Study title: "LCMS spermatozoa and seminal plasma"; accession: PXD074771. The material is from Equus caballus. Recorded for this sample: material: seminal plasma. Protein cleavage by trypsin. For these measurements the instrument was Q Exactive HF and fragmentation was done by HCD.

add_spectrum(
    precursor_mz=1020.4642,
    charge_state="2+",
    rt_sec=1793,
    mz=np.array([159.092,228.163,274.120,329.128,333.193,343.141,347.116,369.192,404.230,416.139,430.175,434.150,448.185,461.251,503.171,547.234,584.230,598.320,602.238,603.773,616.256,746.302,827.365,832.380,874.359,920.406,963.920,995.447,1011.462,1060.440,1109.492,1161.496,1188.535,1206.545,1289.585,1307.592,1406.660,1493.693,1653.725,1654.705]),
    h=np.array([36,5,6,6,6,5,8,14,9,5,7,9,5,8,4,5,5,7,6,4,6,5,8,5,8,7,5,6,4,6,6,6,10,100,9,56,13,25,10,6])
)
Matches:
1. ISWC(+57.02)SVTPNYD(-18.01)HHGAWK, fairly confident
Modifications: carbamidomethylation on C4 and dehydration on D11; Molecular formula: C93H126N26O25S; Monoisotopic mass: 2038.9108 Da; Precursor mass error: +1.5 ppm; Intensity explained: 84%; Bonds covered: 13 of 16; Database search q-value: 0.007; Observed mass: 2038.914 Da
Peaks accounted for:
- imm W, 159.092
- int SW, 274.120
- y2, 333.193
- int WC(+57.02), 347.116
- b3-H2O, 369.192
- y3, 404.230
- int SWC(+57.02)-H2O, 416.139
- int SWC(+57.02), 434.150
- int C(+57.02)SVT, 448.185
- y4, 461.251
- b4, 547.234
- y10++, 603.773
- b5-H2O, 616.256
- int PNYD(-18.01)HH, 746.302
- y14++, 827.365
- y7, 832.380
- y15++, 920.406
- y16++, 963.920
- y8, 995.447
- precursor-H2O++, 1011.462
- y9, 1109.492
- y10-H2O, 1188.535
- y10, 1206.545
- y11-H2O, 1289.585
- y11, 1307.592
- y12, 1406.660
- y13, 1493.693
- y14, 1653.725